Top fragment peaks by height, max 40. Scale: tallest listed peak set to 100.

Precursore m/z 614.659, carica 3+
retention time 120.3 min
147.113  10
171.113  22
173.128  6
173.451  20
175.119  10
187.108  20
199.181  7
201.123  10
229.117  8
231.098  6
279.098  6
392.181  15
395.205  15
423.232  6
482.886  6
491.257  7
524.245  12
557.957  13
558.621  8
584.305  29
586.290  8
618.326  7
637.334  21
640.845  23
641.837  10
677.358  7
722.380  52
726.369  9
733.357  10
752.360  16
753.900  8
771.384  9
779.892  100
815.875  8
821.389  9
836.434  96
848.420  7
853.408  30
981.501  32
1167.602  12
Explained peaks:
  175.119 y1
  395.205 y3
  524.245 y4
  637.334 y5
  752.360 y6
  853.408 y7
  981.501 y8
  491.257 y8 2+
  1167.602 y9
  584.305 y9 2+
  640.845 y10 2+
  722.380 y11 2+
  779.892 y12 2+
  836.434 y13 2+
  557.957 y13 3+
  171.113 b2
  771.384 y12-NH3 2+
  201.123 internal LD-CO
  229.117 internal LD
  279.098 internal DY
  392.181 internal LDY
Best candidate: GLLDYLK(cm)KTDLEGYR (confidence 75%)

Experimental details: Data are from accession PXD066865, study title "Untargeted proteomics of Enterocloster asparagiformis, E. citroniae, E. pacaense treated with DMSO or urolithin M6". Recorded for this sample: material: cell lysate; treatment: vehicle (DMSO); time: 4 h. Enzyme: trypsin. Instrument: Orbitrap Fusion.